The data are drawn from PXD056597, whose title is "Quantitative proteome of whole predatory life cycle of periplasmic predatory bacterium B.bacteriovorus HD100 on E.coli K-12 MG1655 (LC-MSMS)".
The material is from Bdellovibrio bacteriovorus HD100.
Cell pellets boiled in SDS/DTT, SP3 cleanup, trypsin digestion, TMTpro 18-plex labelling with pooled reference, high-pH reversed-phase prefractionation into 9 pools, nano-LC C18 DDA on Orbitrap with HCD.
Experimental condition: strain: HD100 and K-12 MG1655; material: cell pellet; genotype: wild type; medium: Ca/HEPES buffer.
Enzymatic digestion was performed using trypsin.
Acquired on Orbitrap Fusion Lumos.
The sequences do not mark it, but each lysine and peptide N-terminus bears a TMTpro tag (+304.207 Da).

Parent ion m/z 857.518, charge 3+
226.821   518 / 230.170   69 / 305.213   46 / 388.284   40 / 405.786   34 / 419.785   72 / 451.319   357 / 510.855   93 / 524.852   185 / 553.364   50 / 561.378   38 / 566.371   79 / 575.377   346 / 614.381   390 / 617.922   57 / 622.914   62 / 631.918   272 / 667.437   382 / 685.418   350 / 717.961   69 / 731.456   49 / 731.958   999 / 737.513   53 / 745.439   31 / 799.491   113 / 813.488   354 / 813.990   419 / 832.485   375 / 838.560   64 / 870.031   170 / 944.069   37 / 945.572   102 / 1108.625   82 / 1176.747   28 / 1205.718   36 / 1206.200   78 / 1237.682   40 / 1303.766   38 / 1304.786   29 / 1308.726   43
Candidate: KTPLTLAEYLFAYK 99%
Backbone bonds with an ion: 12 of 13; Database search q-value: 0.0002; From protein: Uncharacterized protein (Bd2738, Q6MJN4); Protein's organism: Bdellovibrio bacteriovorus; Order not shown by the fragments: P3-L4
Peak labels: intact tag (305.21), b2 2+ (419.79), y1 (451.32), b4 2+ (524.85), b5-H2O 2+ (566.37), b5 2+ (575.38), y2 (614.38), b6-H2O 2+ (622.91), b6 2+ (631.92), b7 2+ (667.44), y3 (685.42), b8 2+ (731.96), b1 (737.51), b9 2+ (813.49), b9 2+ isotope (813.99), y4 (832.49), b2 (838.56), b10 2+ (870.03), y5 (945.57), y6 (1108.63), y7 (1237.68)